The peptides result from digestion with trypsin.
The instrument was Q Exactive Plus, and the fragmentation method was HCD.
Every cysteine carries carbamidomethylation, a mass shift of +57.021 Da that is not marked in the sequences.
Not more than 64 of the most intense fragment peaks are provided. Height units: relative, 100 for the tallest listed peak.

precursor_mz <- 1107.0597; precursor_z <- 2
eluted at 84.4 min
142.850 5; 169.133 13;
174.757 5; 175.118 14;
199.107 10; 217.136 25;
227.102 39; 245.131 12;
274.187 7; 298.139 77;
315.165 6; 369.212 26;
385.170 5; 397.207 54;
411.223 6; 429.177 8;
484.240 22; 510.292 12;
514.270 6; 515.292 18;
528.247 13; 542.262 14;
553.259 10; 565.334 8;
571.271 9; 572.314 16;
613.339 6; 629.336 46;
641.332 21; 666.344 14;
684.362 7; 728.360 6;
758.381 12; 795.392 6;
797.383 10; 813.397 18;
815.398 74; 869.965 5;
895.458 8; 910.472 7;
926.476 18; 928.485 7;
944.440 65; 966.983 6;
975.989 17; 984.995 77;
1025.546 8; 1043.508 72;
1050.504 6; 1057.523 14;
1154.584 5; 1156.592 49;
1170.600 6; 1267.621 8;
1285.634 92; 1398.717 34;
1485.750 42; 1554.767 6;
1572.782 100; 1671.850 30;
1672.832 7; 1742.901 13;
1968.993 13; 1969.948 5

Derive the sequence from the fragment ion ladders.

The precursor appears at m/z 1107.0597 with charge 2+; its neutral mass is 2212.105 Da.

y series, C-terminal end first, starting from the mass of water plus a proton (19.018):
y1 175.118: +156.100 = R
y2 274.187: +99.069 = V
y(n) 515.292: +241.105 = unidentified residues
y(n) 572.314: +57.022 = G
y(n) 629.336: +57.022 = G
y(n) 758.381: +129.045 = E
y(n) 944.440: +186.059 = a mass that would fit A + D, or E + G
y(n) 1043.508: +99.068 = V
y(n) 1156.592: +113.084 = L/I
y(n) 1285.634: +129.042 = E
y(n) 1485.750: +200.116 = a mass that would fit L/I + S, or T + V
y(n) 1572.782: +87.032 = S
y(n) 1671.850: +99.068 = V
y(n) 1742.901: +71.051 = A
y(n) 1968.993: +226.092 = a mass that would fit E + P
Last y ion to MH+: 244.12 = a mass that would fit F + P, or L/I + M

Series: b; read from: N-terminus; start: a proton (1.007):
b2 245.131: +244.124 = a mass that would fit F + P, or L/I + M
b(n) 542.262: +297.131 = unidentified residues
b(n) 641.332: +99.070 = V
b(n) 728.360: +87.028 = S
b(n) 815.398: +87.038 = S
b(n) 928.485: +113.087 = L/I
b(n) 1057.523: +129.038 = E
b(n) 1170.600: +113.077 = L/I
b(n) 1398.717: +228.117 = a mass that would fit D + L/I, or E + V

Across the two ladders, b 1398.717 to the complement of y 944.440: 129.04 = E
Across the two ladders, b 1398.717 to the complement of y 758.381: 57.02 = G

Combined: [gap 244.124][gap 226.092]AVSSLELVEGEGG[gap 241.105]VR. These steps give only the mass of each gap. Read L as L or I.

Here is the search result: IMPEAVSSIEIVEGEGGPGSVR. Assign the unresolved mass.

IM weighs 244.125, for the gap of 244.124.
PE weighs 226.095, for the gap of 226.092.
PGS weighs 241.106, for the gap of 241.105.
The peptide's calculated mass is 2212.105 Da.

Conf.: 99%
Identified fragments: 1572.782 y16 | 1285.634 y13 | 298.139 internal PEA | 984.995 y20^2 | 815.398 b8 | 1043.508 y11 | 944.440 y10 | 397.207 internal PEAV | 1156.592 y12 | 629.336 y7 | 1485.750 y15 | 227.102 internal PE | 1398.717 b13 | 1671.850 y17 | 217.136 a2 | 484.240 internal PEAVS | 641.332 b6 | 515.292 y5 | 975.989 y20-H2O^2 | 572.314 y6 | 542.262 b5 | 1057.523 b10 | 175.118 y1 | 1968.993 y20 | 1742.901 y18 | 758.381 y8 | 245.131 b2 | 797.383 b8-H2O | 199.107 internal PE-CO | 571.271 internal PEAVSS | 429.177 internal MPEA | 1267.621 y13-H2O | 910.472 b9-H2O | 274.187 y2 | 928.485 b9 | 1554.767 y16-H2O | 1170.600 b11 | 613.339 a6 | 514.270 a5 | 728.360 b7